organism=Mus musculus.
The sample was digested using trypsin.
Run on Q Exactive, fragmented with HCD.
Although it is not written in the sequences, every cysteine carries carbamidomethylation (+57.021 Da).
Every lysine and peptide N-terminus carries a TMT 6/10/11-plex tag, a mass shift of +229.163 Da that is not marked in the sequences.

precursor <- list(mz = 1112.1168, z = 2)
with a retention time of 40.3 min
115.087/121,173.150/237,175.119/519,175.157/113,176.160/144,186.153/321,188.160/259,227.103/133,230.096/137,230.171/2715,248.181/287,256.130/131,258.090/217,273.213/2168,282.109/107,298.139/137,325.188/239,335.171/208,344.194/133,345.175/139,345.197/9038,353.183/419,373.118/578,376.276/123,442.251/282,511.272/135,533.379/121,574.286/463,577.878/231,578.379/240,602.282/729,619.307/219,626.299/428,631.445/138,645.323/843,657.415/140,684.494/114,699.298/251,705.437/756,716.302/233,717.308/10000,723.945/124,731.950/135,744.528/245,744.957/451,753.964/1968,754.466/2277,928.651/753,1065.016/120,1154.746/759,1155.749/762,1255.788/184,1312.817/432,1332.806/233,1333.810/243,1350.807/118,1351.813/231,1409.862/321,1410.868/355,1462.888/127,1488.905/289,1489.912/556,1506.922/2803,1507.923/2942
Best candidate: DPCDPPGTPEAIIVKR
Certainty: confident, 99%
Also possible: nothing close
Calculated monoisotopic mass: 2222.2135 Da | Mass error: +2.5 ppm | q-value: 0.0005 | Species: Mus musculus | Neutral mass: 2222.219 Da | Residues the ladder does not order: P9-E10, A11-I12, V14-K15
Peak annotations:
175.119 → y1
227.103 → internal PE
230.096 → internal PC-CO
230.171 → tag ion
256.130 → internal PGT
258.090 → internal PC
298.139 → internal PEA
345.197 → b1
353.183 → internal PPGT
373.118 → internal PCD
442.251 → b2
574.286 → a3
577.878 → y8++
578.379 → y8++ isotope
602.282 → b3
631.445 → y3
699.298 → b4-H2O
705.437 → y11++
717.308 → b4
744.528 → y4
744.957 → y12-H2O++
753.964 → y12++
754.466 → y12++ isotope
928.651 → y6
1154.746 → y8
1155.749 → y8 isotope
1255.788 → y9
1312.817 → y10
1409.862 → y11
1410.868 → y11 isotope
1488.905 → y12-H2O
1506.922 → y12
1507.923 → y12 isotope